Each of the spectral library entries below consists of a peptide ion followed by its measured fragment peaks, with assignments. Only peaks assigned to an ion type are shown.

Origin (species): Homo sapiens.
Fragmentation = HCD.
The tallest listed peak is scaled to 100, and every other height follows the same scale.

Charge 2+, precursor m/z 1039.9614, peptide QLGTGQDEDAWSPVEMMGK
147.112 7 y1
159.076 6 internal GT
169.133 7 internal PV-CO
197.128 19 internal PV
204.134 30 y2
214.154 23 a2
224.138 7 b2-H2O
225.122 7 b2-NH3
242.149 12 b2
299.170 7 b3
326.172 19 internal PVE
335.174 31 y3
383.191 19 b4-NH3
413.201 10 internal SPVE
439.229 6 b5-H2O
440.213 8 b5-NH3
457.212 6 internal PVEM
457.238 6 b5
466.214 39 y4
577.241 8 y5-H2O
595.257 30 y5
682.316 7 b7-H2O
683.298 12 b7-NH3
773.366 6 y7-H2O
791.377 100 y7
811.357 5 b8-H2O
812.349 5 b8-NH3
860.404 5 y8-H2O
878.408 78 y8
926.378 10 b9-H2O
927.363 9 b9-NH3
997.407 7 b10-H2O
998.406 11 b10-NH3
1030.955 33 prec-H2O++
1064.487 36 y9
1135.527 29 y10
1183.501 7 b11-H2O
1184.500 7 b11-NH3
1232.548 6 y11-H2O
1250.554 22 y11
1270.536 12 b12-H2O
1379.598 14 y12
1494.619 24 y13
1679.685 10 y15
1680.701 12 y15 M+1
1780.752 6 y16
1837.777 14 y17
Probability correct: 0.99